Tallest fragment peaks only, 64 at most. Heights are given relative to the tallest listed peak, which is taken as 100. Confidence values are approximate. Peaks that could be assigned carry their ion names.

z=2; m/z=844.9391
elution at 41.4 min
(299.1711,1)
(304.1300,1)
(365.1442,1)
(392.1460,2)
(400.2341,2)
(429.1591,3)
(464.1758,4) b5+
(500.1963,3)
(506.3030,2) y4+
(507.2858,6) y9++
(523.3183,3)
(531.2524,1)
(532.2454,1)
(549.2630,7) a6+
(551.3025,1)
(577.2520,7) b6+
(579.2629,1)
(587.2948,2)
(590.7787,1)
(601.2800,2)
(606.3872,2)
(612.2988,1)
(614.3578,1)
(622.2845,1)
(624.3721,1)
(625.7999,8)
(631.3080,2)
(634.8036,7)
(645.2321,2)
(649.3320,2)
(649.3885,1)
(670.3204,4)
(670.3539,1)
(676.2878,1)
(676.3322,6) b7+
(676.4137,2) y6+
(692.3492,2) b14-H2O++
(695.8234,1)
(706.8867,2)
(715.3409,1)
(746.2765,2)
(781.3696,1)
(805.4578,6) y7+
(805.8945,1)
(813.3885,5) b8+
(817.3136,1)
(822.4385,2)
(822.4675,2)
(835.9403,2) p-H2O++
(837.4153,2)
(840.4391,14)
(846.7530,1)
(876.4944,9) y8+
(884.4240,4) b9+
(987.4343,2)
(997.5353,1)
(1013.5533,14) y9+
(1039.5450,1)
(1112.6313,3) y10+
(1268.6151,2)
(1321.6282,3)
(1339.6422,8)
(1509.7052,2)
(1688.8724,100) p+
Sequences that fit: {"GGYDALVHAEAVAFLR": 0.90}
Modifications: none
Bond coverage: 7 of 15
Protein: SAM-dependent methyltransferase (CCNA_02530, A0A0H3CA07)
Position in protein: 282-297
Species: Caulobacter vibrioides
Residues the ladder does not order: G1-A5, A11-V12, A13-R16

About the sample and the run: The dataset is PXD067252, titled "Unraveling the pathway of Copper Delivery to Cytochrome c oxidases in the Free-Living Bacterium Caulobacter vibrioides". The sample material stems from Caulobacter vibrioides NA1000. Experimental condition: strain: NA1000; material: whole cells. Proteolytic enzyme: trypsin. Spectra were acquired on timsTOF Pro.